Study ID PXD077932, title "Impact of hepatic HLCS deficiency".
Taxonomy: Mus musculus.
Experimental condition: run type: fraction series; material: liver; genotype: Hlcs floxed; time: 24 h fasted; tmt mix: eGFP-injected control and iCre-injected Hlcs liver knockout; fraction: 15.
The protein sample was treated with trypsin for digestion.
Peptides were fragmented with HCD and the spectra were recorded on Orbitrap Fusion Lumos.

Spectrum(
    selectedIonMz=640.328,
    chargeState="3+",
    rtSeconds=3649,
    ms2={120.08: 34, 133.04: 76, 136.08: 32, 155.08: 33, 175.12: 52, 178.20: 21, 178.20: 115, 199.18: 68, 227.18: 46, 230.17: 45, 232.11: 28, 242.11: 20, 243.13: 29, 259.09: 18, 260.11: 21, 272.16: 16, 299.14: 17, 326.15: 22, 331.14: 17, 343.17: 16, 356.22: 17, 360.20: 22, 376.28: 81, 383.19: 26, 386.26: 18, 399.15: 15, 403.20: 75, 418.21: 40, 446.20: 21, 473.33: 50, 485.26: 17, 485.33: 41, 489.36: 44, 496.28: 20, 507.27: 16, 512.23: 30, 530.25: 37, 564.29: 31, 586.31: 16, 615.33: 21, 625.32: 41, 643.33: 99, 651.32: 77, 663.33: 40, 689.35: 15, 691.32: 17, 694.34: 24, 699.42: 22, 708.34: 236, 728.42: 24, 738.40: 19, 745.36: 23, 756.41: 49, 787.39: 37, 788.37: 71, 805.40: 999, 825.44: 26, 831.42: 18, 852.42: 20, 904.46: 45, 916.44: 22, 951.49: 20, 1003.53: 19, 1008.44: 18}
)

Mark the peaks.
120.08 → imm F
133.04 → imm C(cam)
155.08 → int(PG)
175.12 → y1
199.18 → a2
227.18 → b2
232.11 → int(C(+57.02)V-CO)
242.11 → int(PGS)
243.13 → int(LE)
259.09 → int(EE)
260.11 → int(C(+57.02)V)
272.16 → int(TGI)
299.14 → int(PGSG)
331.14 → int(GIC(+57.02))
343.17 → y3-NH3
356.22 → b3
360.20 → y3
403.20 → y8^2
446.20 → int(PGSGF)
485.26 → b4
507.27 → y4
564.29 → y5
586.31 → b5
615.33 → a6
625.32 → b6-H2O
643.33 → b6
651.32 → y6
691.32 → y7-NH3
708.34 → y7
728.42 → a7
738.40 → b7-H2O
756.41 → b7
787.39 → y8-H2O
788.37 → y8-NH3
805.40 → y8
904.46 → y9
916.44 → b8
1003.53 → y10

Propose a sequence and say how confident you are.
LLEETGIC(+57.02)VVPGSGFGQR (confidence 99%)

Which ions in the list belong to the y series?
y1, y3, y4, y5, y6, y7, y8, y9 and y10.